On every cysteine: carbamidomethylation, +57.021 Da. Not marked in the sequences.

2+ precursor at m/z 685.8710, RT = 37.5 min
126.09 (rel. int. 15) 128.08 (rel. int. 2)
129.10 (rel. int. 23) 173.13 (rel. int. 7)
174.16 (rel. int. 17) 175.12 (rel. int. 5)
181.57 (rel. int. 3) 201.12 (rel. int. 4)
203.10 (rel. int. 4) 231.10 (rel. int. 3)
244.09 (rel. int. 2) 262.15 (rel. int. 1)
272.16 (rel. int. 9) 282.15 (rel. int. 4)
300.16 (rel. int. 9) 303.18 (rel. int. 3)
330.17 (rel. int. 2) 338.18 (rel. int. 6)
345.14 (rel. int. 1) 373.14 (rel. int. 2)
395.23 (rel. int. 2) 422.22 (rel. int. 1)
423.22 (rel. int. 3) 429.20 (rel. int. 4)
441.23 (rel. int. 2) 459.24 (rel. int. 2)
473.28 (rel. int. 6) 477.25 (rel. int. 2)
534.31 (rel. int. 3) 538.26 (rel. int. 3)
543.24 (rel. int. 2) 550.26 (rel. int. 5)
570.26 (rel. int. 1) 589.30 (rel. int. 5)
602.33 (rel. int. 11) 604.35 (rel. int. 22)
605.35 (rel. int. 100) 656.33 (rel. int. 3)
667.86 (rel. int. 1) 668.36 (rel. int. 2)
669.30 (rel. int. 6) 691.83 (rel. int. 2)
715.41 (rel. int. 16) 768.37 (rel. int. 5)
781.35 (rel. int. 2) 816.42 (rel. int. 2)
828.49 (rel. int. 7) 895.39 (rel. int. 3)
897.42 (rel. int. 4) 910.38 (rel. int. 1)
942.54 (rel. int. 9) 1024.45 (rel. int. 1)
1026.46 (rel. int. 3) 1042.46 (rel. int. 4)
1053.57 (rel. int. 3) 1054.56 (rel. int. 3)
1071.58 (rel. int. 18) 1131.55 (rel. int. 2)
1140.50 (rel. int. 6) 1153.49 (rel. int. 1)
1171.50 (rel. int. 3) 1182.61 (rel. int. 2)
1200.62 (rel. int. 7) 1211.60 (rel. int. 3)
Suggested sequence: K[Acetyl]EENLLEK[Acetyl]QR, 90%
Modified residues: acetylation on K1 and acetylation on K8; Calculated monoisotopic mass: 1369.7201 Da; Error: +5.3 ppm; Observed mass: 1369.727 Da; Order not fixed by the main ion series: none
Peak identities: y8 1071.58, y5 715.41, immonium K(ac)-NH3 126.09, y4 602.33, y7 942.54, a2 272.16, b2 300.16, y9 1200.62, y6 828.49, y3 473.28, y1 175.12, b2-H2O 282.15, b3 429.20, y8-NH3 1054.56, b5 656.33, y8-H2O 1053.57, y2 303.18, b4 543.24, y9-H2O 1182.61, int. EEN 373.14

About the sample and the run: Sample origin: Saccharomyces cerevisiae. Sample conditions: material: cells; medium: medium lacking leucine and uracil. Protease for the digest: trypsin. Acquired on Orbitrap Eclipse with HCD.